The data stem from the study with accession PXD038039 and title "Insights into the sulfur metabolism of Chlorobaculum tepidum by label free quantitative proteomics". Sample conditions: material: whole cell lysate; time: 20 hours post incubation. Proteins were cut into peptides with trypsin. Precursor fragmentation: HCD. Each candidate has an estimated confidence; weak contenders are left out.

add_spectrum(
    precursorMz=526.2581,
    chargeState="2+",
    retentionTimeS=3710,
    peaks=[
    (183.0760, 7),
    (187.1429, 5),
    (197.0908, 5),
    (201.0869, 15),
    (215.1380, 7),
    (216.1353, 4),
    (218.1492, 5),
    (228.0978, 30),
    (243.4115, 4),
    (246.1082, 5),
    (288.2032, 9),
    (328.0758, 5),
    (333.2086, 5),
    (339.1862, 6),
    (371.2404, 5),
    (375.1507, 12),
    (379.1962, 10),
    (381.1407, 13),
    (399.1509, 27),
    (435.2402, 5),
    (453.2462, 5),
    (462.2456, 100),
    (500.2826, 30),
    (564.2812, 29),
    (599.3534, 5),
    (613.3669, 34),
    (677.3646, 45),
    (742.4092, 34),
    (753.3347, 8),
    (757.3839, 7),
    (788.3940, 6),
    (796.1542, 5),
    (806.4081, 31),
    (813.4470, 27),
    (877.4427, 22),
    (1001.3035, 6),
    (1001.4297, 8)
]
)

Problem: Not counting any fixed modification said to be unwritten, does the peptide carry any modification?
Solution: Yes. On the peptide: oxidation on M7.

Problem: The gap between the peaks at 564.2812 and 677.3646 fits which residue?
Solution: The observed gap, 113.0834, agrees with the residue mass of leucine or isoleucine (L/I), 113.0841.

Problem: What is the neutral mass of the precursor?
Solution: Take the m/z, subtract 1.00728, multiply what remains by 2, and you get 1050.502 Da.

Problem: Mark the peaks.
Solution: 228.0978 [b3-18], 246.1082 [b3], 288.2032 [y2], 339.1862 [y5^2], 371.2404 [y3-64], 375.1507 [b4], 435.2402 [y3], 500.2826 [y4-64], 564.2812 [y4], 613.3669 [y5-64], 677.3646 [y5], 742.4092 [y6-64], 788.3940 [y6-18], 806.4081 [y6], 813.4470 [y7-64], 877.4427 [y7]

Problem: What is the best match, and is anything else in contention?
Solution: SSAEIEM[Oxidation]LR
Conf.: 99%

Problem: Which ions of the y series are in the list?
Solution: y2, y3, y4, y5, y6 and y7.

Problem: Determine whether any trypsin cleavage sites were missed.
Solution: No, none.

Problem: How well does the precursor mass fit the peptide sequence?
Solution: Using the theoretical m/z of 526.2581, one obtains an error of +0.1 ppm.

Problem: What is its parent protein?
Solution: Peptidase, M24 family protein (CT2145, Q8KAL1), residues 132 to 140.